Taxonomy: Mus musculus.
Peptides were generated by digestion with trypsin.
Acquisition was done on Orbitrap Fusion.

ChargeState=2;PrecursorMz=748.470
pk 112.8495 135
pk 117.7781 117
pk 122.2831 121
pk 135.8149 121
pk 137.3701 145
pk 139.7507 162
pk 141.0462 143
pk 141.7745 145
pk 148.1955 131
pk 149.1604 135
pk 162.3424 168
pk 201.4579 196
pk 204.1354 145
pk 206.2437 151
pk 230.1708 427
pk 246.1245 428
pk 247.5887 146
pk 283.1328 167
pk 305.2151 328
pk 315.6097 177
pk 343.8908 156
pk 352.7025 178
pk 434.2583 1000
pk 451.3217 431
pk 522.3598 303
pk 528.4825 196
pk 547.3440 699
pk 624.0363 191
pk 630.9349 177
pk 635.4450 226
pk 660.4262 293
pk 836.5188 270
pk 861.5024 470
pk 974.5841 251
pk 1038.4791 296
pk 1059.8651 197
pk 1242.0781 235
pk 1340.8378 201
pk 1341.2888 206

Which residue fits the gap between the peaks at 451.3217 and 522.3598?
The distance between the peaks is 71.0381, which fits the residue mass of alanine (A), 71.0371.

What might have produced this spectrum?
(tmtpro)-EIISNLAK(tmtpro) (prob. 0.99)

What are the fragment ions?
434.2583 (b1); 547.3440 (b2); 861.5024 (b5); 451.3217 (y1); 305.2151 (cleaved tag); 522.3598 (y2); 660.4262 (b3); 836.5188 (y5); 974.5841 (b6); 635.4450 (y3)

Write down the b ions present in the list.
b1, b2, b3, b5 and b6.

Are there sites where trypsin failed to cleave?
It has none.

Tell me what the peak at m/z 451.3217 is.
m/z 451.3217 is labelled y1, which refers to the last residue (K), charge 1+.

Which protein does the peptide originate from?
Splicing factor 3B subunit 1 (Sf3b1, Q99NB9), residues 595 to 602.